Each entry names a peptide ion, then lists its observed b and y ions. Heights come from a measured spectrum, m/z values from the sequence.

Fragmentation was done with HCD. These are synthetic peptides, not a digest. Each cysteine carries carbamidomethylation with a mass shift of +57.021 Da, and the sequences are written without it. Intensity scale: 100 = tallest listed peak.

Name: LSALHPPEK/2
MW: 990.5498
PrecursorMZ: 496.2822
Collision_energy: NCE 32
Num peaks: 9
147.113 15 y1+
201.123 11 b2+
272.160 7 b3+
373.208 16 y3+
470.261 100 y4+
522.303 25 b5+
607.320 11 y5+
791.441 11 y7+
878.473 7 y8+

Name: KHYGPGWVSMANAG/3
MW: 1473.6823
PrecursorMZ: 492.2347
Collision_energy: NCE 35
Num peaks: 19
147.076 92 y2+
261.119 9 y3+
266.161 21 b2+
320.664 2 b6++
413.703 38 b7++
429.224 19 b3+
463.238 32 b8++
486.246 13 b4+
506.754 100 b9++
572.274 53 b10++
583.299 3 b5+
607.792 64 b11++
640.320 10 b6+
664.814 25 b12++
826.399 24 b7+
925.468 17 b8+
1012.500 17 b9+
1143.540 6 b10+
1214.578 6 b11+

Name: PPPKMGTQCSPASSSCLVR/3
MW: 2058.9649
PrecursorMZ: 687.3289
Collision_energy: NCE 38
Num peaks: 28
175.119 19 y1+
195.113 10 b2+
274.187 5 y2+
387.271 4 y3+
419.218 1 b8++
420.261 4 b4+
440.221 1 y8++
488.748 9 y9++
499.233 1 b9++
547.302 7 y4+
551.301 3 b5+
608.323 3 b6+
634.334 12 y5+
709.370 2 b7+
721.366 23 y6+
808.398 56 y7+
837.429 4 b8+
879.435 45 y8+
884.911 3 y16++
933.437 6 y17++
976.488 100 y9+
981.963 8 y18++
997.459 2 b9+
1063.520 21 y10+
1084.491 3 b10+
1223.551 10 y11+
1509.678 1 y14+
1640.719 1 y15+